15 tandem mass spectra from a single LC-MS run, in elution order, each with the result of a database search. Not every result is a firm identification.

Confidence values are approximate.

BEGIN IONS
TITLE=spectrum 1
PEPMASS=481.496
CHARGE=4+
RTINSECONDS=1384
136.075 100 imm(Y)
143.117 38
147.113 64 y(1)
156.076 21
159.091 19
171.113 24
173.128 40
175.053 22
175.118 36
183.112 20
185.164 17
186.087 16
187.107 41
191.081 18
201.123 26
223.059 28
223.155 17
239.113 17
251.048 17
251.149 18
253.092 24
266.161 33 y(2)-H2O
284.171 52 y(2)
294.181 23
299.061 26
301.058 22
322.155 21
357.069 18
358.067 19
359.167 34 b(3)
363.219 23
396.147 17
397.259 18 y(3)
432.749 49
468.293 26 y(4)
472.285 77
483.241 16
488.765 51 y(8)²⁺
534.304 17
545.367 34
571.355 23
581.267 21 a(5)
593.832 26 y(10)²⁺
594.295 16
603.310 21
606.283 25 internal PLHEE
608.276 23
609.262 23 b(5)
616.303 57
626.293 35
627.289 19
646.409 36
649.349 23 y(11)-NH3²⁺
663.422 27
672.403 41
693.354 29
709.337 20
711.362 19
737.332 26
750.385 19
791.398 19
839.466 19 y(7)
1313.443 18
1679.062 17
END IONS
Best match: DSRYSQPLHEEIALHK, good
Molecular formula: C84H131N25O27; Precursor neutral mass: 1921.955 Da; Stretches of unproven order: D1-R3, Y4-S5, P7-L8, E10-I12

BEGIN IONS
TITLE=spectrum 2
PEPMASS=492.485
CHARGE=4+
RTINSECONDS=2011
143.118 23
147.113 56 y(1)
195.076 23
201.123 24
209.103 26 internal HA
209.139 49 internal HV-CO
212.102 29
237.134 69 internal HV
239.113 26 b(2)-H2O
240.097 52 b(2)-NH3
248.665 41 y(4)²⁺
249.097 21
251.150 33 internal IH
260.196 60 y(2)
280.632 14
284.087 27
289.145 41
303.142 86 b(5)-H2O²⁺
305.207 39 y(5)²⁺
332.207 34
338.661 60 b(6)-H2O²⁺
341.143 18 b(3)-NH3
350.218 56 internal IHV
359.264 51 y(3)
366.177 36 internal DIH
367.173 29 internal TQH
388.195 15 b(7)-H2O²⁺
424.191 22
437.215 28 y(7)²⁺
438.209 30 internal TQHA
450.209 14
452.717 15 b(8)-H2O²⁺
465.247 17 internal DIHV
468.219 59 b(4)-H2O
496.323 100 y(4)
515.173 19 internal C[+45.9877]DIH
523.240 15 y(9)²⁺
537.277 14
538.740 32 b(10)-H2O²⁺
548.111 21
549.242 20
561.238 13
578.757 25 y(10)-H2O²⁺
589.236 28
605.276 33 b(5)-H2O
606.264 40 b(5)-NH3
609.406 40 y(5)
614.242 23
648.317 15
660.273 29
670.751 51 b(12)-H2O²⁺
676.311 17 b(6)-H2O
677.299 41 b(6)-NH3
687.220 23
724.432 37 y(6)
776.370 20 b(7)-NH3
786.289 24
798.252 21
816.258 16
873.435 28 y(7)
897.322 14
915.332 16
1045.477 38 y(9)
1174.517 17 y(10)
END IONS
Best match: QQTQHAVEGDC[+45.9877]DIHVLK, good
Precursor neutral mass: 1965.911 Da

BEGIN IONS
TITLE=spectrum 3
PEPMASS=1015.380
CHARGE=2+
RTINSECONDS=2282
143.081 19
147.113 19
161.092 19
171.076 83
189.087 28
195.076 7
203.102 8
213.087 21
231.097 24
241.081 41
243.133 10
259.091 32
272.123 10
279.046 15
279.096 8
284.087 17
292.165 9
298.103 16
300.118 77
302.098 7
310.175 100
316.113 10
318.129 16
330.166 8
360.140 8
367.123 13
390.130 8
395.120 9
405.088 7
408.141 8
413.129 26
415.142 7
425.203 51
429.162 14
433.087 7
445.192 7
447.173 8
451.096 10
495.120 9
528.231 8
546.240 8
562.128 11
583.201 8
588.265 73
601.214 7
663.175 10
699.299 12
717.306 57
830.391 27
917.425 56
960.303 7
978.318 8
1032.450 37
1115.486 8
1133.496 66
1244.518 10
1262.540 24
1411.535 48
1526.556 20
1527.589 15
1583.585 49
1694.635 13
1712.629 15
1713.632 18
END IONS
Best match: none found
Precursor neutral mass: 2028.745 Da

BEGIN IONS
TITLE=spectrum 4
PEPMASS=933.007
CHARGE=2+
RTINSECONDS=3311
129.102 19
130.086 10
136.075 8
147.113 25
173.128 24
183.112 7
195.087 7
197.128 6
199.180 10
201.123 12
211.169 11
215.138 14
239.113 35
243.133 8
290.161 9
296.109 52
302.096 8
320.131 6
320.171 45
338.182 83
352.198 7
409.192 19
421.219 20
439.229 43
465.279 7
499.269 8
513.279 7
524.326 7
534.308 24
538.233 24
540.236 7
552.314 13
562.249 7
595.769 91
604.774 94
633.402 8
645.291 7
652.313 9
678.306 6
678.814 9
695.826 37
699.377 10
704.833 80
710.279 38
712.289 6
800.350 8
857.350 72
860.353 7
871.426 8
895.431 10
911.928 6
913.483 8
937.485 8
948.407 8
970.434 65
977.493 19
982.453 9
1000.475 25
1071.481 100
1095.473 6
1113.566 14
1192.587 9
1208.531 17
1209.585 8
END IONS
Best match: none found
Precursor neutral mass: 1863.999 Da

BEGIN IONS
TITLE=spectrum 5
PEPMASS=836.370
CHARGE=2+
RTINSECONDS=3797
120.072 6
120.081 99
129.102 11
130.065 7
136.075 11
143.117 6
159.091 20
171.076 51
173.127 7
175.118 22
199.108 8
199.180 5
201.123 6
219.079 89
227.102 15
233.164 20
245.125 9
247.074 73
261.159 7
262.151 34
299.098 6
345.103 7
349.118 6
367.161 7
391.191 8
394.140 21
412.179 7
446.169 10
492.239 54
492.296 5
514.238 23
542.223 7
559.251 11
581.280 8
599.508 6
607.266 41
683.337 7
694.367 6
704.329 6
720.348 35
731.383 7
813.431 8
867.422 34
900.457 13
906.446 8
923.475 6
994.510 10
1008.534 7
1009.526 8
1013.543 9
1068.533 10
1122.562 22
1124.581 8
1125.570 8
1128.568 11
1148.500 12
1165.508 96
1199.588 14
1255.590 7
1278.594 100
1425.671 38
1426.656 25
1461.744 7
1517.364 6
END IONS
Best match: none found
Precursor neutral mass: 1670.725 Da
Some peaks fit a peptide that may have been co-isolated: AVTLHDQGTAQWADLSSQFYLR/3 at m/z 836.42, with 175.118 -> y(1), 813.431 -> y(6), 900.457 -> y(7), 1013.543 -> y(8), 1122.562 -> b(11), 1128.568 -> y(9)

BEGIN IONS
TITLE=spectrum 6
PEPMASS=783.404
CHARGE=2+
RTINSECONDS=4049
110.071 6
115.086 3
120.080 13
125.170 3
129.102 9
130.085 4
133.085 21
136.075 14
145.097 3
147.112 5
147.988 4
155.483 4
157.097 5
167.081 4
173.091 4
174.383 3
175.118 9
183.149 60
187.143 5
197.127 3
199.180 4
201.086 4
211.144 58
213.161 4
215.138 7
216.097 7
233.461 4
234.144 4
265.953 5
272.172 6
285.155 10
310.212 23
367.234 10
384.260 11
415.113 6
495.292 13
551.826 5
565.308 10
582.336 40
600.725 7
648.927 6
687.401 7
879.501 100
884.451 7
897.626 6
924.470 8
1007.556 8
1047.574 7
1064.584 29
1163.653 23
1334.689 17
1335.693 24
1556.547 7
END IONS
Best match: no reliable match
Precursor neutral mass: 1564.793 Da

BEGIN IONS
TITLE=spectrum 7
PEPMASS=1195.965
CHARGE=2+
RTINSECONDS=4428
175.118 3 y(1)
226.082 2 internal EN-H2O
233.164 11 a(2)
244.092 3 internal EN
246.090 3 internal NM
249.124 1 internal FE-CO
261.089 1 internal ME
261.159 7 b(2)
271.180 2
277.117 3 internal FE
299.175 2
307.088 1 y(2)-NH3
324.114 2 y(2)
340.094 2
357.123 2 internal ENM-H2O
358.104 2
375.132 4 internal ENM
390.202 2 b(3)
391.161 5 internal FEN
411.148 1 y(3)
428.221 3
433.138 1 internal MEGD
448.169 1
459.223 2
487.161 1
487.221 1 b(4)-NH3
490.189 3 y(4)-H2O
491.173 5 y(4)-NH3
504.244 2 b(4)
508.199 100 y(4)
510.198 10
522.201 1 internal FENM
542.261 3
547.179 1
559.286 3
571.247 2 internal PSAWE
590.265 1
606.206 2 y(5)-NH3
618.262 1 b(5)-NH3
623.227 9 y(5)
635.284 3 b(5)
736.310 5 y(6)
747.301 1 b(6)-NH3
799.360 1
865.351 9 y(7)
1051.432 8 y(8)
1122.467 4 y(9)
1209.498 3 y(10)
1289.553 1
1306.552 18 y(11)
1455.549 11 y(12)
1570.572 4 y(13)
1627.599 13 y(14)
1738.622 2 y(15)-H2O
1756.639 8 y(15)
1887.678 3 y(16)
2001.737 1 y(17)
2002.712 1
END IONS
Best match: LFENMEGDC[+45.9877]PSAWEIDPSC[+45.9877]R, good
Precursor neutral mass: 2389.915 Da

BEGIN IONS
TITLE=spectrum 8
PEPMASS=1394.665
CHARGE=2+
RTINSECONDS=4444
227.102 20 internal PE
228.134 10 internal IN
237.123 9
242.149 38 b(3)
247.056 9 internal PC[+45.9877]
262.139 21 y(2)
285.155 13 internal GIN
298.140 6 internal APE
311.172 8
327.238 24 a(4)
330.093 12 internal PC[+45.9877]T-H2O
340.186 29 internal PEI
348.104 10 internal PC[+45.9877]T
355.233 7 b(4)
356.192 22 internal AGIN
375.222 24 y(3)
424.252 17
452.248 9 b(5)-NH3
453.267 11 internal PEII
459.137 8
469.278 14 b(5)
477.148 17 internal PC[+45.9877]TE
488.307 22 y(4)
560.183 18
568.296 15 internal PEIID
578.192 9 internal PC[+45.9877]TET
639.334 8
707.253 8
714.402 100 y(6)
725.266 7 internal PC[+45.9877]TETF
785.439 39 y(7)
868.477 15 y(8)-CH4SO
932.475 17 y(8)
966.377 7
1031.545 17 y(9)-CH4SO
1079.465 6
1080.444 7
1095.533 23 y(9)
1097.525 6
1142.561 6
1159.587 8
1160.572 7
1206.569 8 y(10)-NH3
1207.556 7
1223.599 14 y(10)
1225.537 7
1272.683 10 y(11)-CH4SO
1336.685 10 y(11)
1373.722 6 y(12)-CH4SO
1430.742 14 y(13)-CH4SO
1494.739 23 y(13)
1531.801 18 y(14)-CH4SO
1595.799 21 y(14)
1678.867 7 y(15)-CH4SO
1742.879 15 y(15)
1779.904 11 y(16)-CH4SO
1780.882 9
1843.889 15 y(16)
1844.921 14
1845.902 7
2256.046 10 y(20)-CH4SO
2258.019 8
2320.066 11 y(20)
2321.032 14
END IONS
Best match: LAGINPC[+45.9877]TETFTGTLQYM[+15.9949]APEIIDK, good
Precursor neutral mass: 2787.315 Da

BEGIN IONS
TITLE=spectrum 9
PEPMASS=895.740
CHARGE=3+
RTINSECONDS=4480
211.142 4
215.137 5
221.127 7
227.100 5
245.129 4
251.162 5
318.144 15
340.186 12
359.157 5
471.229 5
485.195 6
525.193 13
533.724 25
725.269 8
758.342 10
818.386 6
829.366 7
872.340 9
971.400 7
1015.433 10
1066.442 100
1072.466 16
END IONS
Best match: no peptide assigned
Precursor neutral mass: 2684.198 Da

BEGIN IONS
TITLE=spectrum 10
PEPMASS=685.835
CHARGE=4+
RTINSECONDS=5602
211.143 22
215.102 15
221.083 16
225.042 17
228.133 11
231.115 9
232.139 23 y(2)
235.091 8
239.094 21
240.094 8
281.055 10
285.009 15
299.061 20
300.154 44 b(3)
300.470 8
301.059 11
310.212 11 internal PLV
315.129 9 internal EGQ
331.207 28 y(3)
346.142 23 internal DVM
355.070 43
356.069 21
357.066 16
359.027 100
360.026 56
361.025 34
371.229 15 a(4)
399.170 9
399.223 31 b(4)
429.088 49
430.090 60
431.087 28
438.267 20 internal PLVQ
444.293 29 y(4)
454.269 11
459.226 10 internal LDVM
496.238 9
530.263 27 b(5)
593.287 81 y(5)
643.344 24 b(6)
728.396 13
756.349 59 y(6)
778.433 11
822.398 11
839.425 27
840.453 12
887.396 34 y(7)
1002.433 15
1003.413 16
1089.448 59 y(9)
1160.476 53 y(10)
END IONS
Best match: ALDVMIPLVQSEGQVASDMYC[+45.9877]LVGR, good
Precursor neutral mass: 2739.311 Da

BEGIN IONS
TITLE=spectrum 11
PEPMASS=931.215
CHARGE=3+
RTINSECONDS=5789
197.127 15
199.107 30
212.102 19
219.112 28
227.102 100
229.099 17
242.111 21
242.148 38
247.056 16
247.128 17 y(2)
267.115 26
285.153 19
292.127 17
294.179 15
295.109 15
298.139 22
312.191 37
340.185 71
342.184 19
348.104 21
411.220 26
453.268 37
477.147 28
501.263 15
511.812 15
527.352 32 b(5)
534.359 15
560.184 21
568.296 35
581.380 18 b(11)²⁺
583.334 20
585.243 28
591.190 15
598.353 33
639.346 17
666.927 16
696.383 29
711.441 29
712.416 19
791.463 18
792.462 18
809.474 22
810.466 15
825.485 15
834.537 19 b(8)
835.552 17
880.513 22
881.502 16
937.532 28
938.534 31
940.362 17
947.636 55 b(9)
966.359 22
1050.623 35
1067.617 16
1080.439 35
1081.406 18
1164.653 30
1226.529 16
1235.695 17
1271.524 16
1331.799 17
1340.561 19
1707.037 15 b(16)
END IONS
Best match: KATLLPPLIITSTMLLPLTPMLSVLD, tentative
Precursor neutral mass: 2790.623 Da

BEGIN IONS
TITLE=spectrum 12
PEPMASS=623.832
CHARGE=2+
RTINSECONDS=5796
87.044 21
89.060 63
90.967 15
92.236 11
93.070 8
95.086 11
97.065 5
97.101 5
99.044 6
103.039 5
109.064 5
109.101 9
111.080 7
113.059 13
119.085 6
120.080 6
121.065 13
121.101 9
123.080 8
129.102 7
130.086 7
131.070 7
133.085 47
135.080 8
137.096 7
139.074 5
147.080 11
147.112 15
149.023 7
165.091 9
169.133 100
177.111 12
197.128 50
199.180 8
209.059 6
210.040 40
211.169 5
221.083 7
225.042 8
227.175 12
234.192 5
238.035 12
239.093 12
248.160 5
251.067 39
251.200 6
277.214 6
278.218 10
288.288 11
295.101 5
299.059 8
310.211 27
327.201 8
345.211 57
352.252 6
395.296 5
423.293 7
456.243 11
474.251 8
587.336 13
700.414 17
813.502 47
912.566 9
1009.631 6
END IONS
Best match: unidentified
Precursor neutral mass: 1245.649 Da

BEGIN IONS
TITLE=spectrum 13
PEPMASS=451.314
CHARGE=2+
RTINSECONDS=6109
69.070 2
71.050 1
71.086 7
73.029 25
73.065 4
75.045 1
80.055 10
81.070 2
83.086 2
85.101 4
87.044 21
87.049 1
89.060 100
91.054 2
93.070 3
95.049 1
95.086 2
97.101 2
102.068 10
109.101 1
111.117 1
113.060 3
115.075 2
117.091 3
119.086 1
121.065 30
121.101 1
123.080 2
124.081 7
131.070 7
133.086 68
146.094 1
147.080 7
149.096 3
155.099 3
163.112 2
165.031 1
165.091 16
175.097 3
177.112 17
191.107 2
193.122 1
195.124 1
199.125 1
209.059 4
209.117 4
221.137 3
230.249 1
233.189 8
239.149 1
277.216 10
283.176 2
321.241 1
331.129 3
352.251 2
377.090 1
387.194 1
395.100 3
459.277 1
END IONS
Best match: none found
Precursor neutral mass: 900.613 Da

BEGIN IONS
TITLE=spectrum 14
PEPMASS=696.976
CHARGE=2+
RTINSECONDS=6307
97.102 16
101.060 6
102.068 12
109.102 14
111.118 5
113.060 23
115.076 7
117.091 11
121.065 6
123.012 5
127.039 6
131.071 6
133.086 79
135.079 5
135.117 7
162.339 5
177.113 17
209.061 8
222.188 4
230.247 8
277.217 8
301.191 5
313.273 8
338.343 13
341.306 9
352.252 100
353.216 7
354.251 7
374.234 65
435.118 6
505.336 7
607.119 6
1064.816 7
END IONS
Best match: not identified
Precursor neutral mass: 1391.937 Da

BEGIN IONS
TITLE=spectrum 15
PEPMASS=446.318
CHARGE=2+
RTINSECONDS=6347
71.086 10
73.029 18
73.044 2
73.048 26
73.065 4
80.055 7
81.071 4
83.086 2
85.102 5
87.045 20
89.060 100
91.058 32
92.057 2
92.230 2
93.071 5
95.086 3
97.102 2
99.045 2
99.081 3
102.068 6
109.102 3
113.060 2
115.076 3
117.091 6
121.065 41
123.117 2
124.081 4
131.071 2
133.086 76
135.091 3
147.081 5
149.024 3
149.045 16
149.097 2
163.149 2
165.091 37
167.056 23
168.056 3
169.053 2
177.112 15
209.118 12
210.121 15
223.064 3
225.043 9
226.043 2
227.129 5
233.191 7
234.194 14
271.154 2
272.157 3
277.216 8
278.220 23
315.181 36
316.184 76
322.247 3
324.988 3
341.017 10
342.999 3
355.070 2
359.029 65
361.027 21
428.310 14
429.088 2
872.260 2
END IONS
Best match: not identified
Precursor neutral mass: 890.621 Da

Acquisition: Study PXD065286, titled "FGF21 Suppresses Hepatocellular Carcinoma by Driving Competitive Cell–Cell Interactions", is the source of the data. The sample analysed here came from Canis lupus familiaris. Sample details: strain: MDCK; material: cells; genotype: FLAG-tagged ASK1 stable expression with tetracycline-inducible Scrib shRNA; extract: biotin switch, anti-FLAG immunoprecipitation of ASK1, trypsin digest. Proteins were cut into peptides with trypsin. The mass spectrometer was Q Exactive.